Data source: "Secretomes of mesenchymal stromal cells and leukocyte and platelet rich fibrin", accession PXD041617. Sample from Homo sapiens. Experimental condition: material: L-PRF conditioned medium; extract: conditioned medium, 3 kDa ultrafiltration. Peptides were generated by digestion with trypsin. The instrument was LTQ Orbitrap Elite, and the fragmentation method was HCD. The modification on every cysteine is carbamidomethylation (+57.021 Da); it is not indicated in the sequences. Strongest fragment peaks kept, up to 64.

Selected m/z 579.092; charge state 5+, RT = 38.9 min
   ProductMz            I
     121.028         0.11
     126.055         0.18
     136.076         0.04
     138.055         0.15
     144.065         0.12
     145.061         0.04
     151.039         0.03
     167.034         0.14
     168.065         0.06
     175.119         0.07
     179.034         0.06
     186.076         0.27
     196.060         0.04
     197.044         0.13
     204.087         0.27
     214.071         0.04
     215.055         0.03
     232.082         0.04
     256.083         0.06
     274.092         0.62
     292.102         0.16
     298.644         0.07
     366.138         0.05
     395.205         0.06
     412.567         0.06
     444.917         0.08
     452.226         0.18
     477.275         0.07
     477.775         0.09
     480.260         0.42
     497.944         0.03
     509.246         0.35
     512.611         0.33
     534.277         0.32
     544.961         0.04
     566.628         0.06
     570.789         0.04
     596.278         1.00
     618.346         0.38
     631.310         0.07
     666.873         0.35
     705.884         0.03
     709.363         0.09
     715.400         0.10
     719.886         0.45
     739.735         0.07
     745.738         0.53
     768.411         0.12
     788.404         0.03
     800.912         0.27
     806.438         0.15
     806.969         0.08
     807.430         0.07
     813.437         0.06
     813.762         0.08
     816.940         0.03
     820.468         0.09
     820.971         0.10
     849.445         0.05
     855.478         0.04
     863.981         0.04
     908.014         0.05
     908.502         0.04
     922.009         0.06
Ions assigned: 136.076 (immonium Y) | 138.055 (HexNAc fragment oxonium) | 144.065 (HexNAc fragment oxonium) | 145.061 (int(SG)) | 168.065 (HexNAc-2H2O oxonium) | 175.119 (y(1)) | 186.076 (HexNAc-H2O oxonium) | 204.087 (HexNAc oxonium) | 274.092 (NeuAc-H2O oxonium) | 292.102 (NeuAc oxonium) | 298.644 (y(6)++) | 366.138 (HexHexNAc oxonium) | 395.205 (y(3)) | 412.567 (b(11)+++) | 444.917 (b(12)+++) | 452.226 (y(4)) | 509.246 (y(5)) | 596.278 (y(6)) | 618.346 (b(11)++) | 666.873 (b(12)++) | 709.363 (y(7)) | 715.400 (b(13)++) | 745.738 (Y0+++) | 788.404 (y(8)-H2O) | 813.437 (Y1+++) | 820.468 (b(15)++) | 820.971 (b(15)++ isotope) | 855.478 (b(16)-NH3++) | 863.981 (b(16)++)
Ranking: {"KREEAPSLRPAPPPISGGGYR + O-linked sugar of composition HexNAc1Hex1NeuAc1 (+656.228 Da) (site open)": "good, 90%"}
Measured neutral mass: 2890.424 Da